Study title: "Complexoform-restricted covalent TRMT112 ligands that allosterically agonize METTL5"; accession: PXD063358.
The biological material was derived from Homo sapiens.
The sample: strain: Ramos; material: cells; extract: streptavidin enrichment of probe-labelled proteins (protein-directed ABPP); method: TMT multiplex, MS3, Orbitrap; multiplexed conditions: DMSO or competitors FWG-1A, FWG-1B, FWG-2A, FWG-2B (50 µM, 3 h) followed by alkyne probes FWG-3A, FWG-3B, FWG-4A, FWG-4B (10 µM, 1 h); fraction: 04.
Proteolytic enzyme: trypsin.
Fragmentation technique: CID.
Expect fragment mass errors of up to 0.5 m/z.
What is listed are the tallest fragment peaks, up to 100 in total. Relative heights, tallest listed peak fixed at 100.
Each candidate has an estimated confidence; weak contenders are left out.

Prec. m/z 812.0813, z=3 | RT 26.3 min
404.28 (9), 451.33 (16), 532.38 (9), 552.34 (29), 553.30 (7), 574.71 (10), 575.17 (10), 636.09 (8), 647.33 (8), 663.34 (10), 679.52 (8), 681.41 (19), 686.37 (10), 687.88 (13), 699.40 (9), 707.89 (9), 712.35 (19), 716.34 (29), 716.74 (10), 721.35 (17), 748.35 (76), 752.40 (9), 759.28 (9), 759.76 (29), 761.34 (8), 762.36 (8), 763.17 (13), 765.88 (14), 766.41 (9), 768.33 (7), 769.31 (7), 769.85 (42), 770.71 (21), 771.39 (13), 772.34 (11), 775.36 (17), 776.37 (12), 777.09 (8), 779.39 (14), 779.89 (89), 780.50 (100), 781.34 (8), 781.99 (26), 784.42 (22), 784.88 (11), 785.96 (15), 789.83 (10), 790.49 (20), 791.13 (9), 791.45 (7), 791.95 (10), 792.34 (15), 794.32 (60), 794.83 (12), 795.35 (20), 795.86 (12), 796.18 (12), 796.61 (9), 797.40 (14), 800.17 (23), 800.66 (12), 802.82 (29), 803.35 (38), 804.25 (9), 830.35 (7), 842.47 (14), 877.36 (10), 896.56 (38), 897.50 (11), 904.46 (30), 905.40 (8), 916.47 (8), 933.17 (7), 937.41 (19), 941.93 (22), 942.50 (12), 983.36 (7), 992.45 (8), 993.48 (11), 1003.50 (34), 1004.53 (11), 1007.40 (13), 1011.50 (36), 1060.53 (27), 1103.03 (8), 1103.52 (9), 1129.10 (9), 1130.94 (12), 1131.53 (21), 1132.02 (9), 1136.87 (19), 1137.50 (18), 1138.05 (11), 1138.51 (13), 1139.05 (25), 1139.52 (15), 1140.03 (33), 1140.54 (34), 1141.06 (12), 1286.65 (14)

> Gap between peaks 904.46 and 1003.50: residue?
The spacing of 99.04 matches valine (V), whose residue mass is 99.07.

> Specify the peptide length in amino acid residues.
Number of residues: 16.

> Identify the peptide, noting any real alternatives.
* [TMTpro]-VQNEEVGPEHDSQETK[TMTpro] (confidence 0.99)

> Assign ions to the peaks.
451.33 y1 +K[TMTpro]
552.34 y2 +T
681.41 y3 +E
896.56 y5 +SQ
1011.50 y6 +D
687.88 y9++ +PEH
716.34 y10++ +G
765.88 y11++ +V
830.35 y12++ +E
404.28 b1 +[TMTpro]-V
532.38 b2 +Q
775.36 b4 +NE
904.46 b5 +E
1003.50 b6 +V
1060.53 b7 +G
1286.65 b9 +PE
712.35 b10++ +H
769.85 b11++ +D
877.36 b13++ +SQ
941.93 b14++ +E
992.45 b15++ +T
663.34 y3-H2O
993.48 y6-H2O
1131.53 y7-NH3
983.36 b15-H2O++
553.30 y2 iso1
897.50 y5 iso1
905.40 b5 iso1
1004.53 b6 iso1

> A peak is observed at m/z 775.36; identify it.
m/z: 775.36 | Ion: b4 | Description: the first 4 residues (VQNE), charge 1+

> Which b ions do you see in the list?
b1, b2, b4, b5, b6, b7, b9, b10, b11, b13, b14 and b15.

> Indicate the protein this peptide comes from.
CapZ-interacting protein (RCSD1, Q6JBY9), residues 322 to 337.

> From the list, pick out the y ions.
y1, y2, y3, y5, y6, y9, y10, y11 and y12.